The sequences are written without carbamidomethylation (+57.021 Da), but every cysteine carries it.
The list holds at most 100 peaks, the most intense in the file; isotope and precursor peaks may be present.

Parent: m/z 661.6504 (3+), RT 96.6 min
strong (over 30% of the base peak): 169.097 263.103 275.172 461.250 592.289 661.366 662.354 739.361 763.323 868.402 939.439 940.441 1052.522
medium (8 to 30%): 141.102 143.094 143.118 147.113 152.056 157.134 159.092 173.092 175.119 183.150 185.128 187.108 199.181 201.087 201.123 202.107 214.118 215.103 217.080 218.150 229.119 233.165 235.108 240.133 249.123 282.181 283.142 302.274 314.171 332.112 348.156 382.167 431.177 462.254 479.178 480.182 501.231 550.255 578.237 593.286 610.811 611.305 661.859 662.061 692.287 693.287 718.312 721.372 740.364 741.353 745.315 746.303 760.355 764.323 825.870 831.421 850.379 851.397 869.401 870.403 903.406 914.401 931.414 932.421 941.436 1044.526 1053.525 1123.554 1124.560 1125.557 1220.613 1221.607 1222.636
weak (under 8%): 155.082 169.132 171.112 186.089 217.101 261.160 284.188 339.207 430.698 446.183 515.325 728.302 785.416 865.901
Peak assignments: 939.439 = y8; 461.250 = y4; 739.361 = y6; 868.402 = y7; 763.323 = b7; 275.172 = y3; 169.097 = internal-AP; 940.441 = y8 isotope; 592.289 = y5; 1052.522 = y9; 263.103 = b2; 1220.613 = y11; 235.108 = a2; 159.092 = imm(W); 869.401 = y7 isotope; 931.414 = b9; 746.303 = b7-NH3; 147.113 = y1; 479.178 = b4; 764.323 = b7 isotope; 141.102 = internal-AP-CO; 740.364 = y6 isotope; 692.287 = b6; 1053.525 = y9 isotope; 1123.554 = y10; 282.181 = internal-PAL; 745.315 = b7-H2O; 1221.607 = y11 isotope; 348.156 = internal-AEF; 462.254 = y4 isotope; 610.811 = y11^2+; 185.128 = internal-AL; 201.087 = internal-AE; 1124.560 = y10 isotope; 201.123 = y2-NH3; 157.134 = internal-AL-CO; 870.403 = y7 2nd isotope; 187.108 = internal-DV-CO; 431.177 = internal-DTDV; 240.133 = internal-APA; 932.421 = b9 isotope; 218.150 = y2; 693.287 = b6 isotope; 173.092 = internal-AE-CO; 217.080 = internal-DT; 1125.557 = y10 2nd isotope; 214.118 = internal-VN; 480.182 = b4 isotope; 314.171 = internal-LAE; 215.103 = internal-DV; 283.142 = internal-NAP; 446.183 = internal-MWGA
Best hit: FDTDVNAPALAEFMWGAK
Posterior probability: 99%
Error: +2.5 ppm; Share of listed intensity explained: 68%; Cleavages seen: 14 of 17; Precursor neutral mass: 1981.929 Da; Residues the ladder does not order: F1-D2, T3-D4, V5-N6

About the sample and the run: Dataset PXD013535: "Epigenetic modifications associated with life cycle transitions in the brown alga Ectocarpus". Sample: Ectocarpus siliculosus. Sample details: strain: Ec32; material: histones from isolated nuclei; extract: acid-extracted histones, SDS-PAGE gel band, protease digest. Proteolysis: trypsin. Spectra were recorded on Q Exactive HF-X using HCD fragmentation.